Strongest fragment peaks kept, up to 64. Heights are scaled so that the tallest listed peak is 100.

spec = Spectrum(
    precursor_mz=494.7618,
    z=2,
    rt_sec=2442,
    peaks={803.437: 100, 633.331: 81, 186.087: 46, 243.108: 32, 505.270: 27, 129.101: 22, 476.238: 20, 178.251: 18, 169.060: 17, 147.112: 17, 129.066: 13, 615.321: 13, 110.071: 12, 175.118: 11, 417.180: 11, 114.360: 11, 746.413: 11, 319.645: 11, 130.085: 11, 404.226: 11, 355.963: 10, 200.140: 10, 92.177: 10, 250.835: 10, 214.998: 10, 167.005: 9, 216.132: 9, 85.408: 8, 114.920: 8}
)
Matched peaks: {"175.118": "y1", "404.226": "y3", "505.270": "y4", "633.331": "y5", "746.413": "y6", "803.437": "y7", "186.087": "b2", "243.108": "b3", "615.321": "y5-H2O", "169.060": "b2-NH3"}
Candidate peptides: {"GQGIQTQTR": "99%"}
Modifications: none
Formula: C39H69N15O15
Explained intensity: 60%
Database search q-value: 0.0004
Precursor neutral mass: 987.509 Da
Residues whose order the peaks leave open: G1-Q2, Q7-T8

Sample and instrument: Sample conditions: organism: Saccharomyces cerevisiae. The proteins were cleaved with trypsin. Fragmentation = HCD.